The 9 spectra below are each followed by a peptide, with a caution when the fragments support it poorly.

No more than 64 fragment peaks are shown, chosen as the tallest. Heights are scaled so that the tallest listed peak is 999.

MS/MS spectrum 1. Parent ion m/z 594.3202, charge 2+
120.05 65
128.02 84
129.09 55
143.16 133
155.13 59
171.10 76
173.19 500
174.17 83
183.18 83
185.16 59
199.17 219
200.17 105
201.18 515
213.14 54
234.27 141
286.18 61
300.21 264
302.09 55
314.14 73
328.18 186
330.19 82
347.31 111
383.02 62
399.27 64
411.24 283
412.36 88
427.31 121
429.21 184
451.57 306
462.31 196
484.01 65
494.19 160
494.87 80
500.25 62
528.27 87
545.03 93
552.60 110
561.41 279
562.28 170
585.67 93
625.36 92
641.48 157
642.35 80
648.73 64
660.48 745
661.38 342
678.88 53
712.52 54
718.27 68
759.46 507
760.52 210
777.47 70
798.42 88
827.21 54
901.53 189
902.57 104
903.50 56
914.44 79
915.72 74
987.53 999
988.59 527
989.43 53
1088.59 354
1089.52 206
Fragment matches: y_2 at 234.27 | y_3 at 347.31 | y_4 at 462.31 | y_5 at 561.41 | y_6 at 660.48 | y_7 at 759.46 | y_8 at 987.53 | y_9 at 1088.59 | y_9^2+ at 545.03 | b_2 at 201.18 | b_3 at 429.21 | b_4 at 528.27 | b_2-H2O at 183.18 | b_3-H2O at 411.24 | a_2 at 173.19 | a_4 at 500.25 | precursor-H2O^2+ at 585.67 | b_3-H2O 13C at 412.36 | y_6 13C at 661.38 | y_7 13C at 760.52 | y_8 13C at 988.59 | y_9 13C at 1089.52
Peptide: VTC[+125.0477]VVVDISK, very likely

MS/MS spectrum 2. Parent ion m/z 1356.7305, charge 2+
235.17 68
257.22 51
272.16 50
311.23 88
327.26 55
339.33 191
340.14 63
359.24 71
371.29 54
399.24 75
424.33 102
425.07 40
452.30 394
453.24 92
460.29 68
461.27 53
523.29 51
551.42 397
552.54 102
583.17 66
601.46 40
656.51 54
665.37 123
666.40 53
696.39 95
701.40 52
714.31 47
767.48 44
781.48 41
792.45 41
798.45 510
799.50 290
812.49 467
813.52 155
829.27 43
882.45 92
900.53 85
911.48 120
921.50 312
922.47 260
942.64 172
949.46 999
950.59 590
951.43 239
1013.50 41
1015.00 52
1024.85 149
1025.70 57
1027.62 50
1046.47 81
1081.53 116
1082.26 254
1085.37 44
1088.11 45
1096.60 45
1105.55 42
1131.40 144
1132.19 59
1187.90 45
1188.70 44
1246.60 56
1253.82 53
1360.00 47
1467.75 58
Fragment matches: y_2 at 272.16 | y_3 at 359.24 | y_4 at 460.29 | y_6 at 701.40 | y_7 at 798.45 | y_8 at 911.48 | y_15^2+ at 882.45 | y_18^2+ at 1081.53 | y_19^2+ at 1131.40 | y_20^2+ at 1187.90 | b_4 at 339.33 | b_5 at 452.30 | b_6 at 551.42 | b_7 at 665.37 | b_8 at 812.49 | b_9 at 949.46 | b_10 at 1046.47 | b_12 at 1246.60 | a_4 at 311.23 | a_5 at 424.33 | a_6 at 523.29 | a_9 at 921.50 | a_11 at 1105.55 | y_9 or y_17^2+ at 1024.85 | b_5 13C at 453.24 | b_6 13C at 552.54 | b_7 13C at 666.40 | y_7 13C at 799.50 | b_8 13C at 813.52 | b_9 13C at 950.59
Peptide: [-17.0265]-QGGLLVNFHPSILTC[+125.0477]LLPQLTSPR, very likely
Protein match: Cullin-associated NEDD8-dissociated protein 1 (CAND1, Q86VP6)

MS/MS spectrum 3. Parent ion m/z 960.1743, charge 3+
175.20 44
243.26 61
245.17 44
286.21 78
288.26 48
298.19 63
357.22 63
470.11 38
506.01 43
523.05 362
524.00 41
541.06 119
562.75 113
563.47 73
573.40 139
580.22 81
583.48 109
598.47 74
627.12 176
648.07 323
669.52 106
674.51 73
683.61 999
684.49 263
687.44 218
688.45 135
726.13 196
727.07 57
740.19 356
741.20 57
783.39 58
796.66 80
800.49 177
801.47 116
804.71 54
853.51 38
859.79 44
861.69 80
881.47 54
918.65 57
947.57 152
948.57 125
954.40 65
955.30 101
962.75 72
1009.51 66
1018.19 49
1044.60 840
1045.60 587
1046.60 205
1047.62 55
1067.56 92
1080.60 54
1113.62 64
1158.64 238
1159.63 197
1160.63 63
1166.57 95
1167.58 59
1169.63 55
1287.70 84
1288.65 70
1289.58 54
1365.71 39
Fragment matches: y_1 at 175.20 | y_2 at 288.26 | y_5 at 573.40 | y_6 at 687.44 | y_7 at 800.49 | y_8 at 947.57 | y_9 at 1044.60 | y_9^2+ at 523.05 | y_10 at 1158.64 | y_11 at 1287.70 | b_3 at 286.21 | b_10 at 1067.56 | b_11 at 1166.57 | b_12^2+ at 648.07 | b_13 at 1365.71 | b_13^2+ at 683.61 | b_14^2+ at 740.19 | b_15^2+ at 796.66 | b_13-H2O^2+ at 674.51 | y_7 13C at 801.47 | y_9 13C at 1045.60 | y_10 13C at 1159.63 | b_11 13C at 1167.58 | y_11 13C at 1288.65
Peptide: LGDPAEYAHLVQAIIENPFLNGEVIR, near certain
Modifications: none; Monoisotopic mass: 2877.5025 Da; Mass error: -0.5 ppm; Protein match: 3-hydroxyacyl-CoA dehydrogenase type-2 (HSD17B10, Q99714)

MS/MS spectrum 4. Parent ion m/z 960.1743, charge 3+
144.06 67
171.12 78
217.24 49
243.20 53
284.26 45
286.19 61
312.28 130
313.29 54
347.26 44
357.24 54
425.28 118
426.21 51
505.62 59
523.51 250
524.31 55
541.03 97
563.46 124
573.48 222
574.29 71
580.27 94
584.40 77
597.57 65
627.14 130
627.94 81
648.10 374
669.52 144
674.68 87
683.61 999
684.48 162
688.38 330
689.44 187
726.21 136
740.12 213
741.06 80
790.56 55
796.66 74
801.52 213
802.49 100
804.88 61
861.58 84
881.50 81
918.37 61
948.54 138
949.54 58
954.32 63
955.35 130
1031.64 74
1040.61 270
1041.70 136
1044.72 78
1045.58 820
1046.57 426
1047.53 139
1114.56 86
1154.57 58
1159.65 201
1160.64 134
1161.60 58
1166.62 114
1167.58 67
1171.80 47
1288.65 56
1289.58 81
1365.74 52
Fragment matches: y_5 at 573.48 | y_9 at 1044.72 | y_18^3+ at 688.38 | b_2 at 171.12 | b_3 at 286.19 | b_11 at 1166.62 | b_12^2+ at 648.10 | b_13 at 1365.74 | b_13^2+ at 683.61 | b_14^2+ at 740.12 | b_15^2+ at 796.66 | y_6-H2O at 669.52 | y_5 13C at 574.29 | b_11 13C at 1167.58
Peptide: LGDPAEYAHLVQAIIENPFLNGEVIR, likely

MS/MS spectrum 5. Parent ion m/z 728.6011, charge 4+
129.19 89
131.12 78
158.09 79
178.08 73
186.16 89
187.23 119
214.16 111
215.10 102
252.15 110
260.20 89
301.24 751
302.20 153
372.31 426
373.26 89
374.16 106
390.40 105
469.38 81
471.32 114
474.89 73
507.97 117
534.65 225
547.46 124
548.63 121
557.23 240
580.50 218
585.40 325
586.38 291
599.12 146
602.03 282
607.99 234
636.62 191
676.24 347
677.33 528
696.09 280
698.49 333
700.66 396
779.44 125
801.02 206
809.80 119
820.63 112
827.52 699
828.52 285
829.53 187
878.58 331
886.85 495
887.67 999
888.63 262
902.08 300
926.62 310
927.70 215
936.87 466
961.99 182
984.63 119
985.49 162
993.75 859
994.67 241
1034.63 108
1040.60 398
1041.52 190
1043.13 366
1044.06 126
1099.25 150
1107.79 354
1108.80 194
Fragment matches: y_3 at 301.24 | y_4 at 372.31 | y_5 at 471.32 | y_6 at 585.40 | y_7 at 698.49 | y_8 at 827.52 | y_9 at 926.62 | y_10 at 1040.60 | b_2 at 252.15 | b_9^2+ at 557.23 | b_10^2+ at 607.99 | b_11^2+ at 636.62 | b_14^2+ at 801.02 | b_16^2+ at 886.85 | b_17^2+ at 936.87 | b_18^2+ at 993.75 | b_19^2+ at 1043.13 | b_20^2+ at 1107.79 | y_1-H2O at 129.19 | y_2-H2O at 186.16 | b_18-H2O^2+ at 984.63 | y_4 13C at 373.26 | y_8 13C at 828.52 | y_9 13C at 927.70 | y_10 13C at 1041.52
Peptide: NHKEEM(ox)SQLTGQNSGDVNVEINVAPGK, near certain
Modifications: oxidation on M6; Monoisotopic mass: 2910.3778 Da; Mass error: -0.8 ppm; Protein match: Keratin, type I cytoskeletal 9 (KRT9, P35527)

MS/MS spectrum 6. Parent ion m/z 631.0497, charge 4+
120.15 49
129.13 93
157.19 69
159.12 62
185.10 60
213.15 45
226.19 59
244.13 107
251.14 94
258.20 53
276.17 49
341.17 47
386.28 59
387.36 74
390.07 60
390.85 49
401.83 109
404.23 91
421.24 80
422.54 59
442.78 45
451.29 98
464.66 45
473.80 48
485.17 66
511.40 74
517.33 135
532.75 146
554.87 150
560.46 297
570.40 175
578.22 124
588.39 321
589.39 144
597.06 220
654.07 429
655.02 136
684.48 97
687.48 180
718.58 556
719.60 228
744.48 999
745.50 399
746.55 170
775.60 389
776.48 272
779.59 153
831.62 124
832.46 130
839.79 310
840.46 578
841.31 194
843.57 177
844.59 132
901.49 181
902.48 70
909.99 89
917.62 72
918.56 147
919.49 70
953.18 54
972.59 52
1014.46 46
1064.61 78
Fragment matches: y_2 at 276.17 | y_3 at 404.23 | y_4 at 517.33 | y_5 at 588.39 | y_6 at 687.48 | y_7 at 744.48 | y_8 at 843.57 | y_8^2+ at 422.54 | y_9 at 972.59 | b_2 at 251.14 | b_6^2+ at 401.83 | b_7 at 901.49 | b_7^2+ at 451.29 | b_8 at 1064.61 | b_8^2+ at 532.75 | b_9^2+ at 597.06 | b_10^2+ at 654.07 | b_11^2+ at 718.58 | b_12^2+ at 775.60 | b_13^2+ at 839.79 | b_13^3+ at 560.46 | y_1-H2O at 129.13 | y_2-H2O at 258.20 | y_3-H2O at 386.28 | y_5-H2O at 570.40 | y_5 13C at 589.39 | y_7 13C at 745.50 | b_7 13C at 902.48
Peptide: HIDC[+125.0477]AHVYQNENEVGVAIQEK, very likely
Protein match: Aldo-keto reductase family 1 member B1 (AKR1B1, P15121)

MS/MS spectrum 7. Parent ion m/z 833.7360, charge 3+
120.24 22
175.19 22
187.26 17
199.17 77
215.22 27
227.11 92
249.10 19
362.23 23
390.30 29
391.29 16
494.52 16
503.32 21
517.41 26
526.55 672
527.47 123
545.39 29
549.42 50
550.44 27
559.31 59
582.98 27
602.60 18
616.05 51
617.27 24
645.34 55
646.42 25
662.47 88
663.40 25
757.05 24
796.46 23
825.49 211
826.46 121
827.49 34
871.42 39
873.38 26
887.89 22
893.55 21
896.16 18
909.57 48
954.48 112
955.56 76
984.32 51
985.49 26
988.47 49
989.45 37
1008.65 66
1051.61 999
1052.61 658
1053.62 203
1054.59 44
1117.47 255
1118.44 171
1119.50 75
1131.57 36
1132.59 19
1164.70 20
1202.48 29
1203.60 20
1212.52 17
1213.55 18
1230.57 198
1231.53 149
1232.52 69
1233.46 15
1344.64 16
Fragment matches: y_1 at 175.19 | y_4 at 549.42 | y_5 at 662.47 | y_6 at 825.49 | y_7 at 954.48 | y_8 at 1051.61 | y_8^2+ at 526.55 | y_9 at 1164.70 | y_9^2+ at 582.98 | imm. F at 120.24 | y_5 13C at 663.40 | y_6 13C at 826.46 | y_7 13C at 955.56 | y_8 13C at 1052.61
Peptide: VFIM[+15.9949]DNC[+125.0477]EELIPEYLNFIR, very likely
Protein match: Heat shock protein HSP 90-alpha (HSP90AA1, P07900)

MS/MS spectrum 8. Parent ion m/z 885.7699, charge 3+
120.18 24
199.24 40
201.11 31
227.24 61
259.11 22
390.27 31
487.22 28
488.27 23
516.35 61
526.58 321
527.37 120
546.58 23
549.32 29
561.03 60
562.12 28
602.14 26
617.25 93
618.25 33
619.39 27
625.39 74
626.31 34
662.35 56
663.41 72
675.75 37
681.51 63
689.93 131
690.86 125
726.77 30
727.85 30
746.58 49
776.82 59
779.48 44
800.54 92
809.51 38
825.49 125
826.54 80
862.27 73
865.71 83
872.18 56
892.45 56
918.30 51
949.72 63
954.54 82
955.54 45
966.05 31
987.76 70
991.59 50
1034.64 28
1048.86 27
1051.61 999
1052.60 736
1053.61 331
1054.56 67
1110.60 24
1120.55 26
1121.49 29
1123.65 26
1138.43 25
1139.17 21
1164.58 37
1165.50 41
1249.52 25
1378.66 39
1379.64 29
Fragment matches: y_4 at 549.32 | y_5 at 662.35 | y_6 at 825.49 | y_7 at 954.54 | y_8 at 1051.61 | y_8^2+ at 526.58 | y_9 at 1164.58 | b_4 at 516.35 | b_5 at 663.41 | b_7 at 892.45 | b_8 at 1120.55 | b_9 at 1249.52 | b_9^2+ at 625.39 | b_10 at 1378.66 | b_10^2+ at 689.93 | b_11^2+ at 746.58 | y_8-NH3 at 1034.64 | imm. F at 120.18 | y_6 13C at 826.54 | y_7 13C at 955.54 | y_8 13C at 1052.60 | b_10 13C at 1379.64
Peptide: RVFIM[+15.9949]DNC[+125.0477]EELIPEYLNFIR, very likely
Protein match: Heat shock protein HSP 90-alpha (HSP90AA1, P07900)

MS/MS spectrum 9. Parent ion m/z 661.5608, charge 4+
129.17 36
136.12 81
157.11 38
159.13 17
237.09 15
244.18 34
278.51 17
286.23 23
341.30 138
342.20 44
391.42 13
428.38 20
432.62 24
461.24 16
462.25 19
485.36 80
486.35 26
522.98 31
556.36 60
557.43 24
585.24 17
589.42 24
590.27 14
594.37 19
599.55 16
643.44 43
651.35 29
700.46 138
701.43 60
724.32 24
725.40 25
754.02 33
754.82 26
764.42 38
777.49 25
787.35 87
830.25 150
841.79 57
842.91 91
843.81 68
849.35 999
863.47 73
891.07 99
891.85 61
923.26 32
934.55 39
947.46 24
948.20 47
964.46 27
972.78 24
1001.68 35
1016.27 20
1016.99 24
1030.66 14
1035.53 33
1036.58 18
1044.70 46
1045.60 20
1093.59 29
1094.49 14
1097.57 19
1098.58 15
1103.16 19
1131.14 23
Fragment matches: y_2 at 244.18 | y_3 at 341.30 | y_5 at 485.36 | y_6 at 556.36 | y_7 at 643.44 | y_8 at 700.46 | y_10 at 934.55 | y_11 at 1097.57 | b_2 at 157.11 | b_3 at 286.23 | b_8 at 964.46 | b_17^2+ at 1044.70 | y_22-H2O^3+ at 842.91 | b_17-H2O^2+ at 1035.53 | b_14^2+ or y_16^2+ at 891.07 | imm. Y at 136.12 | y_5 13C at 486.35 | y_6 13C at 557.43 | y_8 13C at 701.43 | y_11 13C at 1098.58
Peptide: VGEVC[+125.0477]HITC[+125.0477]KPEYAYGSAGSPPK, very likely
Protein match: Peptidyl-prolyl cis-trans isomerase FKBP4 (FKBP4, Q02790)

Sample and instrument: Material from Homo sapiens was analysed. Digestion enzyme: trypsin. Fragment tolerance: 0.5 m/z.